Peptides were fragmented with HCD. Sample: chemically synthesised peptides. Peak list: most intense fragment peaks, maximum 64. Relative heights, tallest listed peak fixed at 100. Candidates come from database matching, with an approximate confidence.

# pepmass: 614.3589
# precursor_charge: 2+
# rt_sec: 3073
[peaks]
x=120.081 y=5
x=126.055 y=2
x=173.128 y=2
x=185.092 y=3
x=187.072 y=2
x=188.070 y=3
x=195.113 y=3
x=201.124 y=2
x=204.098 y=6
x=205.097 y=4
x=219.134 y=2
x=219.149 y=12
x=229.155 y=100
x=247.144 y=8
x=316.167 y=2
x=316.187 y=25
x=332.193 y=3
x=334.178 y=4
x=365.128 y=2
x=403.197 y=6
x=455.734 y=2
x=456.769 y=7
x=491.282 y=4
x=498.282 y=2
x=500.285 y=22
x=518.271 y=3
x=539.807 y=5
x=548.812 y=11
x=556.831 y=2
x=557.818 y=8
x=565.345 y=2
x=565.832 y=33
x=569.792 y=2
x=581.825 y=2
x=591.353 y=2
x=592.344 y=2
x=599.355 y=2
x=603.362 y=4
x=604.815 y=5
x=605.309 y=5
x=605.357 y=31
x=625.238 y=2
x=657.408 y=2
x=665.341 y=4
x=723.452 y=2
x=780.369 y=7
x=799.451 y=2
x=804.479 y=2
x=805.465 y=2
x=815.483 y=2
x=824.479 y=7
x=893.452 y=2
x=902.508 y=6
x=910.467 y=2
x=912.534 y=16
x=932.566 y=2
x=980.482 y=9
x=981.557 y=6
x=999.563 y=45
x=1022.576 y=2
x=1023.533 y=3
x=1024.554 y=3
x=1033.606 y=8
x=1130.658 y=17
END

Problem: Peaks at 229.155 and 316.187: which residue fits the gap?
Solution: It works out to 87.032, which fits serine (S) (residue mass 87.032).

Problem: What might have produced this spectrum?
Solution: PPTLRSFLSPI (confidence 0.99)

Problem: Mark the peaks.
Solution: 120.081: imm F; 173.128: int. LS-CO; 185.092: int. SP; 195.113: b_2; 201.124: int. LS; 229.155: y_2; 316.187: y_3; 456.769: b_8^2; 491.282: b_9-H2O^2; 500.285: b_9^2; 539.807: b_10-H2O^2; 548.812: b_10^2; 556.831: y_10-H2O^2; 565.345: b_5; 565.832: y_10^2; 605.357: prec-H2O^2; 799.451: b_7; 912.534: b_8; 932.566: y_8; 981.557: b_9-H2O; 999.563: b_9; 1033.606: y_9; 1130.658: y_10

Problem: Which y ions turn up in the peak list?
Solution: y2, y3, y8, y9 and y10.

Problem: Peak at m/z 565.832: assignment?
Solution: mz=565.832; ion=y_10^2; description=the last 10 residues (PTLRSFLSPI), charge 2+

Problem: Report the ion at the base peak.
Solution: Ion: y_2. m/z: 229.155. Corresponds to the last 2 residues (PI), charge 1+.